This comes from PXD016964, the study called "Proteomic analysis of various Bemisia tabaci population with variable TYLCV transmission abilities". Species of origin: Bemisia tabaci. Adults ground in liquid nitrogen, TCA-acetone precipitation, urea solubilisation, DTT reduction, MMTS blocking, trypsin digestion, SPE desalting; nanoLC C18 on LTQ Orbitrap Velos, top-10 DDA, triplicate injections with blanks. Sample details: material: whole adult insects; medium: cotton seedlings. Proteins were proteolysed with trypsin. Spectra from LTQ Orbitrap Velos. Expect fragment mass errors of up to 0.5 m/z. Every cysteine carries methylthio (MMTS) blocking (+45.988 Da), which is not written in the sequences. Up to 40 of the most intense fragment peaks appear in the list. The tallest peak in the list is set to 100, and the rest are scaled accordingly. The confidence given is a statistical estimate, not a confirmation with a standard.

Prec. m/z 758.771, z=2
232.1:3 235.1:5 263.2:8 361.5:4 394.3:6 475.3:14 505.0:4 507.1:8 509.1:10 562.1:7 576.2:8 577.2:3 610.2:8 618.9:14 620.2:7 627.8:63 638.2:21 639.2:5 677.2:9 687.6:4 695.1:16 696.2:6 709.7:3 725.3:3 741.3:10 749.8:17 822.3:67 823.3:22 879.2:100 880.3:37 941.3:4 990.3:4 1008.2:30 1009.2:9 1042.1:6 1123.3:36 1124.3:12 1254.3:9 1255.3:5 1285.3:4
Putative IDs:
  CLMDEGPCTNEGR - 99%
Mods: only the fixed ones; Molecular formula: C56H93N17O22S5; Theoretical neutral mass: 1515.5285 Da; Intensity explained: 95%; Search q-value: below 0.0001; Precursor neutral mass: 1515.527 Da; Order taken from the database: C1-L2, N10-E11, G12-R13
Assignments:
232.1 y2
475.3 y4
576.2 y5
725.3 y6
822.3 y7
879.2 y8
1008.2 y9
505.0 y9²⁺
1123.3 y10
562.1 y10²⁺
1254.3 y11
627.8 y11²⁺
263.2 b2
394.3 b3
509.1 b4
638.2 b5
695.1 b6
941.3 b8
1042.1 b9
1285.3 b11
990.3 y9-H2O
618.9 y11-H2O²⁺
620.2 b5-H2O
677.2 b6-H2O
235.1 a2
610.2 a5
749.8 precursor-H2O²⁺
577.2 y5 iso1
639.2 b5 iso1
696.2 b6 iso1
823.3 y7 iso1
880.3 y8 iso1
1009.2 y9 iso1
1124.3 y10 iso1
1255.3 y11 iso1